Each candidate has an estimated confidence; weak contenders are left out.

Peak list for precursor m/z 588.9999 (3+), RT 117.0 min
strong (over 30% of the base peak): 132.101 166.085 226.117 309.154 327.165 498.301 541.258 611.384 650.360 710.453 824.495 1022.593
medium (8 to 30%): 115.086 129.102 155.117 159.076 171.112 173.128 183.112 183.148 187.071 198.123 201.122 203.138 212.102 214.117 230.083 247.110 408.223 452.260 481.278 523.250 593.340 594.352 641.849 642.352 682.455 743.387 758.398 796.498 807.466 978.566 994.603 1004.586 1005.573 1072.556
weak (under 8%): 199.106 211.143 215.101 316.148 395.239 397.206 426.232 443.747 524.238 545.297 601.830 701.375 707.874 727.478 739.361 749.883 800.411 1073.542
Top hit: RLIDIVNPTPQTVDAL
How sure: 90%
Formula: C78H133N21O25; Theoretical neutral mass: 1763.9781 Da; Mass error: -0.2 ppm; Share of listed intensity explained: 51%; Bonds covered: 7 of 15; Protein: Small ribosomal subunit protein uS10 (rpsJ, P21471); Protein positions: 72-87; Precursor neutral mass: 1763.978 Da
Fragment annotation:
y1	132.101
y2	203.138
internal TPQ-18	309.154
internal TVD	316.148
internal TPQ	327.165
internal PQTV	426.232
b4-17	481.278
b4	498.301
internal PQTVD	541.258
b5-17	594.352
b5	611.384
a6	682.455
b6	710.453
y7	743.387
a7	796.498
b7-17	807.466
b7	824.495
a9	994.603
b9-18	1004.586
b9-17	1005.573
b9	1022.593

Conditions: In terms of species, the sample is from Bacillus subtilis subsp. subtilis str. 168. Experimental condition: strain: 168 trp+; material: cells (intracellular proteins); extract: Lys-C digest; method: Q Exactive, HCD. MS/MS fragmentation: HCD.